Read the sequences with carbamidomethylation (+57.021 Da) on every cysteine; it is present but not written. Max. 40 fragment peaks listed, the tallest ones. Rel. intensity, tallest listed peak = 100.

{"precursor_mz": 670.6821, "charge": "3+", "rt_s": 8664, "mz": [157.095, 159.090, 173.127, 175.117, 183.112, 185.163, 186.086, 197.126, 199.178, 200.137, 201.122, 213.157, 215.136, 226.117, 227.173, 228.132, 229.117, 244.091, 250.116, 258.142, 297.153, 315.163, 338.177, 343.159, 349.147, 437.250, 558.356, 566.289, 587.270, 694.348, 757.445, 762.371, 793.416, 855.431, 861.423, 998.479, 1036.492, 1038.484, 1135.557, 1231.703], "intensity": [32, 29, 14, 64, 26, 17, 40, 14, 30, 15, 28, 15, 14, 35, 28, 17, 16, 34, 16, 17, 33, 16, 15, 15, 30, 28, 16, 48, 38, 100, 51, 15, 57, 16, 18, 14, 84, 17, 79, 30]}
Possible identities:
#1 GVSAVANYIVNEVQEVYR | very high, 99%
PTMs: none; Elemental formula: C89H140N24O29; Error: +1.3 ppm; Neutral mass: 2009.024 Da
Peaks accounted for: y5 = 694.348, y8 = 1036.492, y9 = 1135.557, y1 = 175.117, y6 = 793.416, y4 = 566.289, int. AN = 186.086, b3-H2O = 226.117, int. NE = 244.091, b4-H2O = 297.153, b2 = 157.095, int. ANY = 349.147, int. EV-CO = 201.122, y3 = 437.250, int. VSA = 258.142, int. VQ = 228.132, int. IV-CO = 185.163, b4 = 315.163, int. EV = 229.117, b8 = 762.371, int. VQ-CO = 200.137, y2 = 338.177, int. IV = 213.157, int. VNE = 343.159

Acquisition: Peptides were generated by digestion with trypsin. Instrument: Q Exactive, HCD.